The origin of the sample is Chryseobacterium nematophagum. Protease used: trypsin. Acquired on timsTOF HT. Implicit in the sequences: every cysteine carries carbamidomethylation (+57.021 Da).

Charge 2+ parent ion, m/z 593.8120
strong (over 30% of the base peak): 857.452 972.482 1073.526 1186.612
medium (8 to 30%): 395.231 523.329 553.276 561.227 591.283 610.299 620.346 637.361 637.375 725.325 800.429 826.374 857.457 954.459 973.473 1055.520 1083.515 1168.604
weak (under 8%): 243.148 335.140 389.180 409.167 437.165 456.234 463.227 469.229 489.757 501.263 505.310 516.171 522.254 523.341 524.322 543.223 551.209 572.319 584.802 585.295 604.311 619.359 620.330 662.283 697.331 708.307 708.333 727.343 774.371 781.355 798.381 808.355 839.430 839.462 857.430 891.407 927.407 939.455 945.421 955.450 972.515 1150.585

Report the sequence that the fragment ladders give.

Precursor m/z = 593.8120, charge = 2+, neutral mass = 1185.609 Da.

From a start of water plus a proton (19.018), the y ions read from the C-terminal end:
y 395.231: +376.213 = an unresolved gap
y 523.329: +128.098 = K
y 637.361: +114.032 = N
y 800.429: +163.068 = Y
y 857.452: +57.023 = G
y 972.482: +115.030 = D
y 1073.526: +101.044 = T
Final y -> MH+: 113.09 = L/I

From these steps alone: LTDGYNK{376.213}. Any L could be I.

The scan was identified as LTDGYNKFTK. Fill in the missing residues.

376.213 Da is FTK, whose residues add up to 376.211.
Total: 1185.603 Da calculated, 1185.609 Da from the precursor.

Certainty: 0.99
Matched peaks: y8 at 972.482 | y9 at 1073.526 | y7 at 857.452 | parent at 1186.612 | y9-H2O at 1055.520 | y5 at 637.361 | y6 at 800.429 | y3 at 395.231 | YNKF internal at 553.276 | y8-H2O at 954.459 | y5-NH3 at 620.346 | y4 at 523.329 | y8-NH3 at 955.450 | b8 at 939.455 | parent-H2O^2+ at 584.802 | TDGY internal at 437.165 | y4-H2O at 505.310 | y7-H2O at 839.430 | GYNK internal at 463.227 | parent-NH3^2+ at 585.295 | NK internal at 243.148 | b7-H2O at 774.371 | y5-H2O at 619.359